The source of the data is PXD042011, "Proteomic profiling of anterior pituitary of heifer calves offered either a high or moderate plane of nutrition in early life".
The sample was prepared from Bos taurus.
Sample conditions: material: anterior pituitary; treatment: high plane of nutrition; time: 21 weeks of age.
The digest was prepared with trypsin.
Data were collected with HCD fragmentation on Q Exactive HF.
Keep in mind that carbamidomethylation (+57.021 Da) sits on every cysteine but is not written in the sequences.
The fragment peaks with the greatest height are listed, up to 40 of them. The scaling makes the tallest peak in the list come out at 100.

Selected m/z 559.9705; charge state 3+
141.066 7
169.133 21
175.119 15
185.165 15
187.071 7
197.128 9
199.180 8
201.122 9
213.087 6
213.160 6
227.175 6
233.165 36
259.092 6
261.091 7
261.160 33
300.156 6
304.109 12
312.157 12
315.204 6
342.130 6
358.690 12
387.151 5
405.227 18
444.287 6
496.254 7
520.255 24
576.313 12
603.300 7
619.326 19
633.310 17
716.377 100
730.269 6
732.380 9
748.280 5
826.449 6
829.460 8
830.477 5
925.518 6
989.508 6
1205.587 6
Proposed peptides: {"LFLVSEGSLVHFSSR": 0.99}
Modifications: none | Formula: C77H120N20O22 | Mass error: +0.6 ppm | Matched intensity: 26% | Protein: Transforming growth factor beta receptor type 3 (TGFBR3, A0A3Q1M0W4) | Residues: 139-153 | Protein's organism: Bos taurus
What each peak is: 175.119 = y1 +R, 496.254 = y4 +FSS, 633.310 = y5 +H, 732.380 = y6 +V, 989.508 = y9 +GSL, 1205.587 = y11 +SE, 603.300 = y11^2+, 261.160 = b2 +LF, 233.165 = a2
Probably mixed in: GAEEMETVIPVDVMR (3+), giving 387.151 = b4, 405.227 = y3, 520.255 = y4, 619.326 = y5, 716.377 = y6, 748.280 = b7, 829.460 = y7